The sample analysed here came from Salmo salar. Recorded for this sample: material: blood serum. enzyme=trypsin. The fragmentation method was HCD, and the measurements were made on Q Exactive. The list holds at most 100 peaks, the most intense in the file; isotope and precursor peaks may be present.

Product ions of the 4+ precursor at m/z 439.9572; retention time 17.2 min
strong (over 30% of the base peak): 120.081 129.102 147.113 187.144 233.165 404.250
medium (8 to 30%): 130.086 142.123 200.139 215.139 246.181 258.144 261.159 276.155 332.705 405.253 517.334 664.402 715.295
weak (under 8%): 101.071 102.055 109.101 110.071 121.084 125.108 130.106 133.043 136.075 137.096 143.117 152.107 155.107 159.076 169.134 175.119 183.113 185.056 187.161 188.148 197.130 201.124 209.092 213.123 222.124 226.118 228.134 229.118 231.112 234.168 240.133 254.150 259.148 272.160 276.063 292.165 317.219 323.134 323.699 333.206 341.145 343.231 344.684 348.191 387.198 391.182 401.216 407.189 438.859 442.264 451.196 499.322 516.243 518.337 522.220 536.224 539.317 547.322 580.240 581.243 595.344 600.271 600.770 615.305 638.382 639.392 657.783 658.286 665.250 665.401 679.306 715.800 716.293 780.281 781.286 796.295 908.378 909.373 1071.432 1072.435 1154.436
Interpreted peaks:
- 102.055: immonium E
- 129.102: y1-H2O+
- 130.086: y1-NH3+
- 130.106: y1-H2O+ iso1
- 133.043: immonium C(cam)
- 136.075: immonium Y
- 147.113: y1+
- 187.144: a2+
- 188.148: a2+ iso1
- 197.130: b2-H2O+
- 215.139: b2+
- 258.144: y2-H2O+
- 259.148: y2-H2O+ iso1
- 276.155: y2+
- 391.182: y3+
- 407.189: int(DKY)
- 522.220: int(DDKY)
- 536.224: y8++
- 600.271: y9++
- 600.770: y9++ iso1
- 657.783: y10++
- 658.286: y10++ iso1
- 665.250: y5+
- 715.295: y11++
- 715.800: y11++ iso1
- 780.281: y6+
- 781.286: y6+ iso1
- 908.378: y7+
- 1071.432: y8+
- 1072.435: y8+ iso1
Likeliest peptide: LTLDDKYKDNC(cam)DEK - 99%
Mods: carbamidomethylation on C11
Molecular formula: C73H117N19O29S
Theoretical neutral mass: 1755.7985 Da
Precursor error: +0.7 ppm
Explained intensity: 34%
Bonds covered: 11 of 13
Protein match: Pyruvate kinase (pk, B5DGU1)
Residues: 141-154
Species: Salmo salar